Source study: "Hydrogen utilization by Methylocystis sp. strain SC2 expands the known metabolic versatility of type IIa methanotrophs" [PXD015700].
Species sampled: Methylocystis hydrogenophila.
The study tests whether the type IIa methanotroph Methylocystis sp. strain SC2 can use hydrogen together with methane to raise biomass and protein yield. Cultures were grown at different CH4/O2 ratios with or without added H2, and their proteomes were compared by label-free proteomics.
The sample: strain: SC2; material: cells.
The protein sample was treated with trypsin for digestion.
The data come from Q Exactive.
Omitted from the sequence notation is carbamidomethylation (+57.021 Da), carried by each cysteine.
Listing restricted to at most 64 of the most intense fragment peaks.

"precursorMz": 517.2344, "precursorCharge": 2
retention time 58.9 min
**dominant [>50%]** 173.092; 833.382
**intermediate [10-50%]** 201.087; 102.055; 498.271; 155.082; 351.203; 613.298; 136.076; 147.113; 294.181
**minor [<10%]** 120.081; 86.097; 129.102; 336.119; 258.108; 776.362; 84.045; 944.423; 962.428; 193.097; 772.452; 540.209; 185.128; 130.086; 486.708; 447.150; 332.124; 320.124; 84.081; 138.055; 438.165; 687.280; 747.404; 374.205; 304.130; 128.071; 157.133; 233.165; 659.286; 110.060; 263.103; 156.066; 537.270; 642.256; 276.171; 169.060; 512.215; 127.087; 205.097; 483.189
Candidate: AEGYDFGFK
Estimated confidence: 99%
Close rivals: n/a
Calculated monoisotopic mass: 1032.4553 Da | Precursor mass error: -1.0 ppm | Intensity explained: 81% | Backbone bonds with an ion: 8 of 8 | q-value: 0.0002 | Precursor neutral mass: 1032.454 Da | Residues whose order the peaks leave open: none
Marked peaks:
147.11  y1
294.18  y2
351.20  y3
498.27  y4
613.30  y5
776.36  y6
833.38  y7
962.43  y8
201.09  b2
258.11  b3
129.10  y1-H2O
130.09  y1-NH3
276.17  y2-H2O
944.42  y8-H2O
173.09  a2
205.10  internal-FG
263.10  internal-DF
320.12  internal-DFG
336.12  internal-GYD
483.19  internal-GYDF
84.05  imm E-H2O
84.08  imm K-NH3
102.06  imm E
120.08  imm F
136.08  imm Y